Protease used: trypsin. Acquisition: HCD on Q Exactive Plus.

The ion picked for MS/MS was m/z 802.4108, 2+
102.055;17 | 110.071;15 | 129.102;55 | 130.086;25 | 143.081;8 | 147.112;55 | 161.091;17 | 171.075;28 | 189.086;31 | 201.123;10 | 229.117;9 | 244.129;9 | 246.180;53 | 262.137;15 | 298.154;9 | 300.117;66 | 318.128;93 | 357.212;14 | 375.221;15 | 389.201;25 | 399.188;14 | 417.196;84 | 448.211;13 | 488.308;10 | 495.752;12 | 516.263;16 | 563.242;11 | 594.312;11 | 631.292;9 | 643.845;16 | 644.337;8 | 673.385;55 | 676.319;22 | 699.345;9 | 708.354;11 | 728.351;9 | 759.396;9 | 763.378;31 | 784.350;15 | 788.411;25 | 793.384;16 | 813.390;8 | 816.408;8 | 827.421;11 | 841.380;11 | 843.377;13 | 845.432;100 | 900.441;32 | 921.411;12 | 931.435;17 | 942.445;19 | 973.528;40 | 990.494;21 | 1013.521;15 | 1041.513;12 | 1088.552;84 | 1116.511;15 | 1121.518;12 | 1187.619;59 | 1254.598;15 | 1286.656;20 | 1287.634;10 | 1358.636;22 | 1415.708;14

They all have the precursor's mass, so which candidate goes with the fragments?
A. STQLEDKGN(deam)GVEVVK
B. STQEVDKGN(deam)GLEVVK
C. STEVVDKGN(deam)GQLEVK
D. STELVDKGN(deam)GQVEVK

STEVVDKGN(deam)GQLEVK, labeled C.

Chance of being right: 99%
Peak annotations:
y1	147.112
y2	246.180
y3	375.221
y4	488.308
y6	673.385
y7	788.411
y8	845.432
y9	973.528
y10	1088.552
y11	1187.619
y11²⁺	594.312
y12²⁺	643.845
b2	189.086
b3	318.128
b4	417.196
b5	516.263
b6	631.292
b8	816.408
b9	931.435
b11	1116.511
b13	1358.636
y1-H2O	129.102
y1-NH3	130.086
y3-H2O	357.212
y8-H2O	827.421
b2-H2O	171.075
b3-H2O	300.117
b4-H2O	399.188
a2	161.091
a4	389.201
int EV-CO	201.123
int EV	229.117
int DK	244.129
E immonium	102.055